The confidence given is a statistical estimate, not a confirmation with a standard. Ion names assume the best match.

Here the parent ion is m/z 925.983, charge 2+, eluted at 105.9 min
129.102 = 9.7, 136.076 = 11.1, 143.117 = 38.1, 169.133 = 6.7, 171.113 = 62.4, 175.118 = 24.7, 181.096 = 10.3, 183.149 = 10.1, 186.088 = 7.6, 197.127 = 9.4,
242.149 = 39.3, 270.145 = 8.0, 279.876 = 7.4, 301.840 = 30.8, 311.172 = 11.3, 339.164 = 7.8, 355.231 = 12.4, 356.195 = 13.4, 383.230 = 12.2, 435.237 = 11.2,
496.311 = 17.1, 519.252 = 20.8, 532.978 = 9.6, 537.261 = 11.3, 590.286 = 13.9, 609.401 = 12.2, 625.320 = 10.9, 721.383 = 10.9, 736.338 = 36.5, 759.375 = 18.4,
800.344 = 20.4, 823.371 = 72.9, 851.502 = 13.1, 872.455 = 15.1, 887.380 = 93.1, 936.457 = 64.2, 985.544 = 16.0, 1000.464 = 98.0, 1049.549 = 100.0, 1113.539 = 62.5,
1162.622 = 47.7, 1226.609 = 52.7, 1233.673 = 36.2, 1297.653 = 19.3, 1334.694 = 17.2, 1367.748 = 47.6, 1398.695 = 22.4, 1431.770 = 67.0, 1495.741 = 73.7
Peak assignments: y1 +R 175.118, y3 +M[Oxidation]L 435.237, y6 +SM[Oxidation]M 800.344, y7 +S 887.380, y8 +L 1000.464, y9 +L 1113.539, y10 +L 1226.609, y11 +A 1297.653, y12 +T 1398.695, y13 +P 1495.741, b2 +GL 171.113, b3 +A 242.149, b4 +N 356.195, b7 +PTA 625.320, b9 +LL 851.502, y7-CH4SO 823.371, y8-CH4SO 936.457, y9-CH4SO 1049.549, y10-CH4SO 1162.622, y11-CH4SO 1233.673, y13-CH4SO 1431.770, b4-NH3 339.164, b6-NH3 537.261, b8-NH3 721.383, a2 143.117, internal AN 186.088, internal PTA 270.145, internal PTAL 383.230, internal PTALL 496.311
Proposed sequence: GLANPTALLLSSM[Oxidation]MM[Oxidation]LR (about even); alternatively GLANPTALLLSSMM[Oxidation]M[Oxidation]LR (about even); alternatively GLANPTALLLSSM[Oxidation]M[Oxidation]MLR (less likely)
Positional isomers that this scan does not fully resolve.
Protein's organism: Sordaria macrospora | Neutral mass: 1849.951 Da

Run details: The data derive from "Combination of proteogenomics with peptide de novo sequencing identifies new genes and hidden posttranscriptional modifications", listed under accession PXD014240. Derived from Sordaria macrospora. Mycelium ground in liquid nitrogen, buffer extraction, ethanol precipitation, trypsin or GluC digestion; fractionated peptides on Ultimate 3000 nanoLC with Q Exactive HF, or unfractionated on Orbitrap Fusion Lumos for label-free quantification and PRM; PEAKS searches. Sample details: strain: R19027 (wild type); genotype: wild type; genome: PRJNA391581; material: mycelium; time: 7 days; medium: BMM liquid medium; method: trypsin digestion, pH 8. The protein sample was treated with trypsin for digestion.